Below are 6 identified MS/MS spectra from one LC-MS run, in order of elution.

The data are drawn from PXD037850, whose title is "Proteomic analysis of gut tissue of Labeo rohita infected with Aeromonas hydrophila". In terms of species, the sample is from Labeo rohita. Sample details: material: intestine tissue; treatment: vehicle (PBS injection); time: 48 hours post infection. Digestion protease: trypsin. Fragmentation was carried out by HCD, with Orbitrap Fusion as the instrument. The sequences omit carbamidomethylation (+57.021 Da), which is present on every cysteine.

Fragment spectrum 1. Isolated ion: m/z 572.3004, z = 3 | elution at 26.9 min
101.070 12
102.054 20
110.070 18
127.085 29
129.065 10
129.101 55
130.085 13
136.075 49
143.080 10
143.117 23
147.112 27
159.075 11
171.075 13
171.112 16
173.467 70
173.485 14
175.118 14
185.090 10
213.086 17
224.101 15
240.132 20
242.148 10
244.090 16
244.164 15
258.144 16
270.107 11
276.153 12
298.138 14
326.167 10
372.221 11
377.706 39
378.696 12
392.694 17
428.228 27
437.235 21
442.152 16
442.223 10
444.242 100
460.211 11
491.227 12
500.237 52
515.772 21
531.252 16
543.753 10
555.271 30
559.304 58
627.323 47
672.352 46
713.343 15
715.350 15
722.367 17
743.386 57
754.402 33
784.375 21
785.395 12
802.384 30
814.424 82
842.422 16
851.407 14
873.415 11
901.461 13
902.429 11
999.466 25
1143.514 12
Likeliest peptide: EKKEESAVAAVEPAEK 99%
Modified residues: none
Elemental formula: C73H123N19O28
Theoretical neutral mass: 1713.8785 Da
Bonds covered: 8 of 15
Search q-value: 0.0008
Protein: Calphotin-like isoform X1 (ROHU_010073, A0A498LYL1)
Residues: 19-34
Organism: Labeo rohita
Order not shown by the fragments: E1-K2, K3-A7, V11-E12, P13-A14
Fragment annotation:
102.05	a1+
129.10	y1-H2O+
130.09	y1-NH3+
147.11	y1+
240.13	b2-H2O+
242.15	internal AVA
258.14	b2+
276.15	y2+
298.14	internal EPA
326.17	internal VEP
392.69	b7-H2O++
442.22	b8-H2O++
444.24	y4+
555.27	y5-H2O+
627.32	b12-H2O++
672.35	y6+
713.34	b6-H2O+
743.39	y7+
784.38	b7-H2O+
802.38	b7+
814.42	y8+
901.46	b8+

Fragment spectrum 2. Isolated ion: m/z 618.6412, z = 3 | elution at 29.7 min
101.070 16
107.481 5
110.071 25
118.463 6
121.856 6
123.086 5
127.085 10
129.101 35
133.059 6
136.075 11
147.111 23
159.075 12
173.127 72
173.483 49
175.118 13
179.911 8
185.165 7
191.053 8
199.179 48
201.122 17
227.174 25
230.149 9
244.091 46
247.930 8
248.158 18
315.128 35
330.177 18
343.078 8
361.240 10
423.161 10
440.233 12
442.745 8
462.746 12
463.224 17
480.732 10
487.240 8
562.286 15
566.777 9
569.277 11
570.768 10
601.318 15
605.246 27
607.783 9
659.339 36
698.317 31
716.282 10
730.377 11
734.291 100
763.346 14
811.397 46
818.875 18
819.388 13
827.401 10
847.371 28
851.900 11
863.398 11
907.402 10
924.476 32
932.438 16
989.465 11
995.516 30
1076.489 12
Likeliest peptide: TVQALQHSSGDAPVSSNR 90%
Modified residues: none
Elemental formula: C75H124N26O29
Theoretical neutral mass: 1852.9028 Da
Bonds covered: 8 of 17
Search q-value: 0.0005
Order not shown by the fragments: T1-V2, Q3-H7, S9-D11, S15-N17
Fragment annotation:
101.07	immonium Q
110.07	immonium H
173.13	a2+
175.12	y1+
201.12	b2+
244.09	internal GDA
330.18	y6++
463.22	y4+
562.29	y5+
659.34	y6+
730.38	y7+
818.88	y16-NH3++
827.40	y16++
989.47	y10+
1076.49	y11+

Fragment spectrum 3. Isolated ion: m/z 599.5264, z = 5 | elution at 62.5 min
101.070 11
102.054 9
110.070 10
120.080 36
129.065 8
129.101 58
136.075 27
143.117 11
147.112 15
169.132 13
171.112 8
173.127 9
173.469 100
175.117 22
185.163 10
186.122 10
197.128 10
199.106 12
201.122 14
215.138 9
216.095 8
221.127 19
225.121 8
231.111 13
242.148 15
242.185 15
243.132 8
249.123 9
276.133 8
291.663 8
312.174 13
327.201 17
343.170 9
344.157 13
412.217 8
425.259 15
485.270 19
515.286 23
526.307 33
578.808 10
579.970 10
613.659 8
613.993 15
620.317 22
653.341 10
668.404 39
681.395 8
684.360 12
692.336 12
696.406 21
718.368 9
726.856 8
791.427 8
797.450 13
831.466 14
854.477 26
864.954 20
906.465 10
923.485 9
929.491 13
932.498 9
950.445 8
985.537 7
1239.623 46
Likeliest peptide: LKDQPVTNQLQFTLKPTEDTGLTIHR 99%
Modified residues: none
Elemental formula: C132H217N37O42
Theoretical neutral mass: 2992.5982 Da
Bonds covered: 15 of 25
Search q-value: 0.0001
Protein: von Willebrand factor A domain-containing 5A-like protein (ROHU_026883, A0A498MDM8)
Residues: 584-609
Organism: Labeo rohita
Order not shown by the fragments: L1-K2, D3-Q4, T7-Q9, L10-Q11, T13-L14, P16-D19, G21-L22
Fragment annotation:
101.07	immonium Q
102.05	immonium E
110.07	immonium H
120.08	immonium F
175.12	y1+
242.19	b2+
291.66	b5++
312.17	y2+
327.20	internal KPT
344.16	internal TNQ
412.22	internal PVTN
425.26	y3+
485.27	b4+
526.31	y4+
620.32	y11++
681.40	b6+
684.36	y12++
696.41	y6+
791.43	y14++
797.45	y7+
864.95	y15++
985.54	y17++
1239.62	y11+

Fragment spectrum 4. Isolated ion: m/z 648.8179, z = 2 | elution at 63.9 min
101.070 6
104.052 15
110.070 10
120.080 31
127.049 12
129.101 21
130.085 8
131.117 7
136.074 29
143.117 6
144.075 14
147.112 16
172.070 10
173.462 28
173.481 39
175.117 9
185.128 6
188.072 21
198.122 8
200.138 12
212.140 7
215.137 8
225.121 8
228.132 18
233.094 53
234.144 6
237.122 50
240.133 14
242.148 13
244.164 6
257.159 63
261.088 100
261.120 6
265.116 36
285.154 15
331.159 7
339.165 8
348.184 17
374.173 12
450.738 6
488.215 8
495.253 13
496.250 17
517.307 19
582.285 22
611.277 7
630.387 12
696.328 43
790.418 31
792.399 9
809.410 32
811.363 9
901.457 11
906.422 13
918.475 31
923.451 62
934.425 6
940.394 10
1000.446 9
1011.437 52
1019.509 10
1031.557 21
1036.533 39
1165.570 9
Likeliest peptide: MEINLNSFNSK 99%
Modified residues: none
Elemental formula: C55H89N15O19S
Theoretical neutral mass: 1295.6180 Da
Bonds covered: 10 of 10
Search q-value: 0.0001
Protein: Collagen alpha-3(VI) chain-like protein (ROHU_018803, A0A498NB91)
Residues: 282-292
Organism: Labeo rohita
Order not shown by the fragments: none
Fragment annotation:
104.05	immonium M
120.08	immonium F
129.10	y1-H2O+
130.09	y1-NH3+
147.11	y1+
200.14	internal IN-CO
228.13	internal IN
233.09	a2+
234.14	y2+
261.09	b2+
331.16	y3-NH3+
348.18	y3+
374.17	b3+
488.22	b4+
495.25	y4+
582.29	y5+
696.33	y6+
809.41	y7+
906.42	y8-NH3+
923.45	y8+
1019.51	y9-NH3+
1036.53	y9+
1165.57	y10+

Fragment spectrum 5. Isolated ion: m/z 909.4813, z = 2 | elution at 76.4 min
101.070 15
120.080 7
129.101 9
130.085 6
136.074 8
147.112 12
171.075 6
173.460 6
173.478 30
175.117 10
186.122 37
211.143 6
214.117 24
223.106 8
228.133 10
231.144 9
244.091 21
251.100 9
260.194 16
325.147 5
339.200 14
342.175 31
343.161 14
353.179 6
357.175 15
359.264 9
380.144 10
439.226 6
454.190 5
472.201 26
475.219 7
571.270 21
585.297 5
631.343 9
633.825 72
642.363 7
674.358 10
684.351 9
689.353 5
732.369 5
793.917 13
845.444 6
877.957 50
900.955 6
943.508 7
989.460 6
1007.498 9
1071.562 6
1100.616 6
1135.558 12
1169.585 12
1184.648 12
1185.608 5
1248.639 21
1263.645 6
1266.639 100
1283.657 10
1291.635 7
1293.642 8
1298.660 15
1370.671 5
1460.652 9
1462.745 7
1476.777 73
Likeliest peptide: NVQPLPPQTYFSITGR 90%
Modified residues: none
Elemental formula: C83H128N22O24
Theoretical neutral mass: 1816.9472 Da
Bonds covered: 6 of 15
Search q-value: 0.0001
Order not shown by the fragments: N1-V2, P7-G15
Fragment annotation:
101.07	immonium Q
120.08	immonium F
136.07	immonium Y
175.12	y1+
186.12	a2+
211.14	internal PL
214.12	b2+
228.13	internal VQ
325.15	b3-NH3+
339.20	internal QPL
342.18	b3+
439.23	b4+
585.30	y10++
633.83	y11++
793.92	y14-H2O++
900.96	prec-NH3++
1169.59	y10+
1248.64	y11-H2O+
1266.64	y11+
1476.78	y13+

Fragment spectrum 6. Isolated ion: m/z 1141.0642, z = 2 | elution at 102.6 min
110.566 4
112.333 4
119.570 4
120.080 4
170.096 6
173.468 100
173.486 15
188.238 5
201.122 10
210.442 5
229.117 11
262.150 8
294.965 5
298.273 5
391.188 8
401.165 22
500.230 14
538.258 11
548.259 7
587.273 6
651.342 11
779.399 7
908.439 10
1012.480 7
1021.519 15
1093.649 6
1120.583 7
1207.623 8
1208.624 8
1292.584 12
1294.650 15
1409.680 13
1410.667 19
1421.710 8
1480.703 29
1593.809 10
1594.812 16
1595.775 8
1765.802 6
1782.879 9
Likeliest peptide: DLGDVSTLADSSVIEQLFESR 99%
Modified residues: none
Elemental formula: C97H157N25O38
Theoretical neutral mass: 2280.1121 Da
Bonds covered: 17 of 20
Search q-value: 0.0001
Order not shown by the fragments: D1-L2, G3-D4, S20-R21
Fragment annotation:
120.08	immonium F
201.12	a2+
229.12	b2+
262.15	y2+
391.19	y3+
401.17	b4+
500.23	b5+
538.26	y4+
587.27	b6+
651.34	y5+
779.40	y6+
908.44	y7+
1021.52	y8+
1120.58	y9+
1207.62	y10+
1208.62	y10+ isotope
1294.65	y11+
1409.68	y12+
1480.70	y13+
1593.81	y14+
1594.81	y14+ isotope